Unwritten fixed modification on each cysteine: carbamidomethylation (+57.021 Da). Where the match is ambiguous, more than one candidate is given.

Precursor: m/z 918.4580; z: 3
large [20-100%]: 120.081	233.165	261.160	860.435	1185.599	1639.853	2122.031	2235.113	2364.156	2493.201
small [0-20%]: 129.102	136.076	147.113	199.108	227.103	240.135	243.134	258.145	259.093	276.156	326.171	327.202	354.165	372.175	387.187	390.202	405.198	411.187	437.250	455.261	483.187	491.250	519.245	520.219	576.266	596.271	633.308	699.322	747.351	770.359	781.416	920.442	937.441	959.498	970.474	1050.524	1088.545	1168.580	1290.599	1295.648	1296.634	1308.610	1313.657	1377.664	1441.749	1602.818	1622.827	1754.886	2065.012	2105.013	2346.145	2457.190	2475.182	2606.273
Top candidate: FIEEIGFYDPTKQPEVLNIDEEK
Conf.: confident, 99%
Modified residues: none
Calculated monoisotopic mass: 2752.3483 Da
Error: +1.4 ppm
Bond coverage: 20 of 22
Measured neutral mass: 2752.352 Da
Order not shown by the fragments: F7-Y8, P10-T11
Annotation: 120.081: imm F, 129.102: y1-18, 136.076: imm Y, 147.113: y1, 199.108: internal PT, 227.103: internal PE, 233.165: a2, 243.134: internal IE, 258.145: y2-18, 259.093: internal EE, 261.160: b2, 276.156: y2, 326.171: internal PEV, 327.202: internal PTK, 354.165: internal IEE-18, 372.175: internal IEE, 387.187: y3-18, 390.202: b3, 405.198: y3, 455.261: internal PTKQ, 483.187: internal GFYD, 491.250: a4, 519.245: b4, 520.219: y4, 633.308: y5, 747.351: y6, 860.435: y7, 959.498: y8, 1088.545: y9, 1168.580: y10-17, 1185.599: y10, 1295.648: y11-18, 1296.634: y11-17, 1313.657: y11, 1441.749: y12, 1622.827: y14-17, 1639.853: y14, 1754.886: y15, 2065.012: y17, 2105.013: y18-17, 2122.031: y18, 2235.113: y19, 2346.145: y20-18, 2364.156: y20, 2475.182: y21-18, 2493.201: y21, 2606.273: y22

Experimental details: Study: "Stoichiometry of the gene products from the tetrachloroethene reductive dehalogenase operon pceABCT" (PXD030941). Cell-free extracts and soluble and membrane fractions from cultures grown on H2 with tetrachloroethene were analysed by discovery shotgun proteomics. These runs guided peptide selection for a targeted, heavy-peptide quantification. For digestion, trypsin was used. Spectra from Orbitrap Exploris 480.